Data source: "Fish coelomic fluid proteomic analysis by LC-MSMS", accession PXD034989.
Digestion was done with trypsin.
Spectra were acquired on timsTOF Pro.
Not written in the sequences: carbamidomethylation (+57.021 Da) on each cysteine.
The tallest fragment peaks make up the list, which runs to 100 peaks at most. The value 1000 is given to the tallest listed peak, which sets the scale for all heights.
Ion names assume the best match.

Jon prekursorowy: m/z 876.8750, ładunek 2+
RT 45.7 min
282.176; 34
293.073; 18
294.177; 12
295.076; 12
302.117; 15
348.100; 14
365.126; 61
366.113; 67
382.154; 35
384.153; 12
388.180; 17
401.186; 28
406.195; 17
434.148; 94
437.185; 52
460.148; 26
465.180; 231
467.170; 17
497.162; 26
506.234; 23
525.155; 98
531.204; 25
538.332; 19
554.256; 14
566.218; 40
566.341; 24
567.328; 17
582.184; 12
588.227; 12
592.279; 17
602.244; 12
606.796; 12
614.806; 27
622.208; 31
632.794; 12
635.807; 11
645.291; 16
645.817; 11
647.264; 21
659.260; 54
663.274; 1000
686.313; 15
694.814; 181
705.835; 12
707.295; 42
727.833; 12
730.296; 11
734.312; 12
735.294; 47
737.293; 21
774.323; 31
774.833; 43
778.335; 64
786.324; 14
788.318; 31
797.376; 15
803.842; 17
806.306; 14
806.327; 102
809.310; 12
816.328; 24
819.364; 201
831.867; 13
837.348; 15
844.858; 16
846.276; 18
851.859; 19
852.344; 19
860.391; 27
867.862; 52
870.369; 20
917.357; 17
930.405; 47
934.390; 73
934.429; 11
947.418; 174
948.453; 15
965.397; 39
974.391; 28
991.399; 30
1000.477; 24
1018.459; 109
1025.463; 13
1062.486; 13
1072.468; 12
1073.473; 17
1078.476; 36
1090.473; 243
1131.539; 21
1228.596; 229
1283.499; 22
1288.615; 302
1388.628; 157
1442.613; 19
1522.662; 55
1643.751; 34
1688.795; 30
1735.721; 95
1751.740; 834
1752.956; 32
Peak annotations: 406.195: y4+, 566.218: y5+, 663.274: y6+, 819.364: y8+, 947.418: y9+, 1018.459: y10+, 1131.539: y11+, 1228.596: y12+, 614.806: y12++, 1388.628: y13+, 694.814: y13++, 774.833: y14++, 365.126: b3+, 525.155: b4+, 622.208: b5+, 735.294: b6+, 806.327: b7+, 934.390: b8+, 991.399: b9+, 1090.473: b10+, 388.180: y4-H2O+, 401.186: y8-H2O++, 930.405: y9-NH3+, 686.313: y13-NH3++, 788.318: b7-H2O+, 917.357: b8-NH3+, 974.391: b9-NH3+, 1072.468: b10-H2O+, 497.162: a4+, 707.295: a6+, 778.335: a7+, 1062.486: a10+, 867.862: parent-H2O++, 460.148: int PCSD, 531.204: int CCPL, 1073.473: b10-H2O+ isotope
Candidate: FGCCPLAQGVPCSDGK - 0.99
Modified residues: only the fixed ones | Elemental formula: C72H113N21O24S3 | Calculated mass: 1751.7429 Da | Error: -4.3 ppm | Explained intensity: 54% | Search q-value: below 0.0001 | Protein: Granulin a (grna, A0A8C9Y2V5) | Neutral mass: 1751.735 Da